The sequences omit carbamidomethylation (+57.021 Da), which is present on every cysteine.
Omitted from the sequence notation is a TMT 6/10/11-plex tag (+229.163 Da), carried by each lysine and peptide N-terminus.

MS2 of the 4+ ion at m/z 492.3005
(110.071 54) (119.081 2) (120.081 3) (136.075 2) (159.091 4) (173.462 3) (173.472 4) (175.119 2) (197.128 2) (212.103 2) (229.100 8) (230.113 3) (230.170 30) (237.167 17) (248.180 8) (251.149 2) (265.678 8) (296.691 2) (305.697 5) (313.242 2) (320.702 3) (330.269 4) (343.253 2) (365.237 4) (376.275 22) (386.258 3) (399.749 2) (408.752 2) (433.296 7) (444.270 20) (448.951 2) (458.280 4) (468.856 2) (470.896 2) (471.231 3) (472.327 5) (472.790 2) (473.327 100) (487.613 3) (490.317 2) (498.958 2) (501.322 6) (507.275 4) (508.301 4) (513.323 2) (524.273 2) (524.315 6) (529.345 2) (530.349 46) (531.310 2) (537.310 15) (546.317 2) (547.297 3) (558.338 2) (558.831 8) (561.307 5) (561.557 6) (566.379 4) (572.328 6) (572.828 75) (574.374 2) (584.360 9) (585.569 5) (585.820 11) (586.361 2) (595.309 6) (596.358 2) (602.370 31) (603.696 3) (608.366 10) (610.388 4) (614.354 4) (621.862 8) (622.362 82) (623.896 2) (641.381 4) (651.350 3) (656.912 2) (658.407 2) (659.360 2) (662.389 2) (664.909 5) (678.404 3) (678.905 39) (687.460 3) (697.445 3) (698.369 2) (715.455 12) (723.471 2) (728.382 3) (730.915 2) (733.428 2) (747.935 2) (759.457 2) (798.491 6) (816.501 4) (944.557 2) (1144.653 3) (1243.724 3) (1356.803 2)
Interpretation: KGQDWAVLHPK
How sure: confident
Modified residues: only the fixed ones
Formula: C83[13C]12H151N20[15N]3O21
Calculated mass: 1965.1769 Da
Intensity explained: 57%
Cleavages seen: 7 of 10
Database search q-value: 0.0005
Protein match: Short-chain dehydrogenase/reductase 3 (CTHT_0053510, G0SDZ1)
Species: Chaetomium thermophilum
Order not fixed by the main ion series: K1-D4
Peaks accounted for:
- y2, 473.327
- b7^2+, 622.362
- b6^2+, 572.828
- imm. H, 110.071
- b8^2+, 678.905
- cleaved tag, 230.170
- y1, 376.275
- b4^2+, 444.270
- y2^2+, 237.167
- b5^2+, 537.310
- y3^2+, 305.697
- y3, 610.388
- imm. W, 159.091
- b7, 1243.724
- b6, 1144.653
- b8, 1356.803
- internal LH, 251.149
- y4, 723.471

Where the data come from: Origin (species): Thermochaetoides thermophila. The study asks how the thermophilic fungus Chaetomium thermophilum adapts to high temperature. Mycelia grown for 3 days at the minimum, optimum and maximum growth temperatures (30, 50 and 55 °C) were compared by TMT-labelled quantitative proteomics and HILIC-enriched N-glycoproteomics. The protein sample was treated with trypsin for digestion. Peptides were fragmented with HCD and the spectra were recorded on Q Exactive Plus.